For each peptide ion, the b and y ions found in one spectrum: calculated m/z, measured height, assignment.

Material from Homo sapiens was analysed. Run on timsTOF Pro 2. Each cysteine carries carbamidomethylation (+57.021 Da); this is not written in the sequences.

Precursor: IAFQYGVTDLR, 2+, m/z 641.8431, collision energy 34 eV
288.203	26	y2
332.197	18	b3
460.255	15	b4
504.278	58	y4
603.346	23	y5
623.319	17	b5
660.367	65	y6
680.340	7	b6
779.409	7	b7
823.431	100	y7
951.489	24	y8
1098.558	25	y9
1108.567	3	b10
1169.595	11	y10

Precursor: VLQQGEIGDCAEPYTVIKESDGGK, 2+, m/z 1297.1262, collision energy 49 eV
261.156	79	y3
463.215	72	y5
592.257	20	y6
655.341	39	b6
720.352	51	y7
768.425	9	b7
825.446	100	b8
833.436	69	y8
932.505	49	y9
940.473	27	b9
1033.552	56	y10
1171.541	50	b11
1293.668	34	y12
1422.711	10	y13
1493.748	65	y14

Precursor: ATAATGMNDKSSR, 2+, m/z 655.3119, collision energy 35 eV
244.129	92	b3
349.183	80	y3
477.278	100	y4
706.348	61	y6
837.388	46	y7
894.410	13	y8
995.457	58	y9
1066.495	41	y10
1137.532	70	y11

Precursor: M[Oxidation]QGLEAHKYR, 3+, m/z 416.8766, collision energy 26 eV
276.101	56	b2
302.172	46	y4^2+
337.690	66	y5^2+
338.182	43	y2
402.212	42	y6^2+
446.207	19	b4
456.224	55	b8^2+
458.754	100	y7^2+
466.277	98	y3
487.264	60	y8^2+
603.336	45	y4
674.373	37	y5
803.416	77	y6
916.500	43	y7
973.521	36	y8

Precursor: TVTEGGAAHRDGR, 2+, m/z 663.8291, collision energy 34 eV
503.268	100	y4
616.294	99	b7
896.445	58	y9
980.491	62	b10
1095.518	88	b11
1126.535	88	y11
1152.539	58	b12

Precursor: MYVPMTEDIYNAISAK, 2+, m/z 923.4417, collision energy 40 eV
295.111	100	b2
394.180	33	b3
489.303	34	y5
603.346	31	y6
723.320	38	b6
766.409	39	y7
852.363	15	b7
879.493	40	y8
994.520	16	y9
1080.474	19	b9
1123.563	27	y10
1224.611	26	y11
1243.537	11	b10
1355.651	48	y12
1452.704	48	y13

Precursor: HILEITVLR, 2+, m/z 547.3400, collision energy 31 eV
251.150	13	b2
288.203	13	y2
364.234	5	b3
488.319	14	y4
493.277	8	b4
601.403	13	y5
606.361	4	b5
730.446	14	y6
843.530	100	y7
956.614	24	y8

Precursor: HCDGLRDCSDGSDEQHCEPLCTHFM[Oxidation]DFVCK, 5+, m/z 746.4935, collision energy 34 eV
307.143	34	y2
406.212	79	y3
551.214	64	b9^2+
553.280	32	y4
608.727	84	b10^2+
668.307	24	y5
737.320	67	y11^2+
802.789	100	b14^2+
815.343	25	y6
866.818	38	b15^2+
930.383	38	y14^2+
962.411	30	y7
998.912	38	y15^2+
1184.952	13	b20^2+
1360.548	31	y10

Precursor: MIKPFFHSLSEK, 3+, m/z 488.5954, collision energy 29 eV
350.685	56	y6^2+
363.187	32	y3
476.271	100	y4
497.753	49	y8^2+
546.280	61	y9^2+
563.304	50	y5
610.327	50	y10^2+
666.869	45	y11^2+
700.362	81	y6
764.416	24	b6
847.431	38	y7
994.499	20	y8
1091.552	9	y9

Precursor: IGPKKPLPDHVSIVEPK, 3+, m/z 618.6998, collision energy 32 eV
244.166	79	y2
396.261	54	b4
454.764	45	y8^2+
472.277	37	y4
524.355	10	b5
542.319	38	b10^2+
560.803	66	y10^2+
591.853	36	b11^2+
635.369	63	b12^2+
665.872	55	y12^2+
672.393	66	y6
734.492	38	b7
771.461	43	y7
805.967	100	b15^2+
1120.600	31	y10

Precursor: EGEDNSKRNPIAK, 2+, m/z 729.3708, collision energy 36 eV
428.287	34	y4
431.141	100	b4
542.330	22	y5
913.558	31	y8
1030.455	27	b9
1142.628	28	y10
1240.592	15	b11
1311.629	42	b12

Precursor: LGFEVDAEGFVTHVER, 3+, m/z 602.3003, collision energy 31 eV
270.648	18	y4^2+
304.162	12	y2
318.181	31	b3
321.172	11	y5^2+
370.706	11	y6^2+
403.230	47	y3
444.240	13	y7^2+
447.224	24	b4
472.751	18	y8^2+
537.272	21	y9^2+
540.289	21	y4
546.292	19	b5
572.791	58	y10^2+
630.304	52	y11^2+
641.337	100	y5
661.319	9	b6
679.839	25	y12^2+
732.356	7	b7
740.405	50	y6
744.360	26	y13^2+
817.894	14	y14^2+
846.405	26	y15^2+
861.399	3	b8
887.473	17	y7
918.420	8	b9
944.495	56	y8
1065.489	12	b10
1073.537	23	y9
1144.575	11	y10
1259.601	7	y11
1358.670	6	y12